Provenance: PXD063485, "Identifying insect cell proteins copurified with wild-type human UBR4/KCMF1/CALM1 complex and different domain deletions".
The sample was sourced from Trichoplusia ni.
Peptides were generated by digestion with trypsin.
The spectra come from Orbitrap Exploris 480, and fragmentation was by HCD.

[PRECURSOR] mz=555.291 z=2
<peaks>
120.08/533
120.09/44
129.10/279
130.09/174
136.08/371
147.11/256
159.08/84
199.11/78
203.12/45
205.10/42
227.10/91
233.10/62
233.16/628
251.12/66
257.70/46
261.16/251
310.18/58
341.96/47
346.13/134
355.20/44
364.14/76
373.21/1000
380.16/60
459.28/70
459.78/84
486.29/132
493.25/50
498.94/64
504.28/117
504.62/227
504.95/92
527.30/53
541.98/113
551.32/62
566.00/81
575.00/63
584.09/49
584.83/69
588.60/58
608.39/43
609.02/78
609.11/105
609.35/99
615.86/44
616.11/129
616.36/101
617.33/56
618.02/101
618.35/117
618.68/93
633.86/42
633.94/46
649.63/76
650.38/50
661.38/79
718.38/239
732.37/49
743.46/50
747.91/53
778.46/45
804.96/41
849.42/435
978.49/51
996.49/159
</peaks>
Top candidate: IFMTMLPEK (prob. 99%)
Explained intensity: 59% | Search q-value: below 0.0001 | Protein: Stress-activated map kinase-interacting protein 1 (LOC113494528, A0A7E5VK86) | Protein's organism: Trichoplusia ni | Observed mass: 1108.567 Da
Assigned peaks:
m/z 147.11: y1
m/z 373.21: y3
m/z 486.29: y4
m/z 617.33: y5
m/z 718.38: y6
m/z 849.42: y7
m/z 996.49: y8
m/z 261.16: b2
m/z 493.25: b4
m/z 129.10: y1-H2O
m/z 130.09: y1-NH3
m/z 355.20: y3-H2O
m/z 978.49: y8-H2O
m/z 233.16: a2
m/z 199.11: PE-CO internal
m/z 205.10: MT-CO internal
m/z 227.10: PE internal
m/z 233.10: MT internal
m/z 346.13: MTM-H2O internal
m/z 364.14: MTM internal
m/z 380.16: FMT internal
m/z 120.08: Imm-F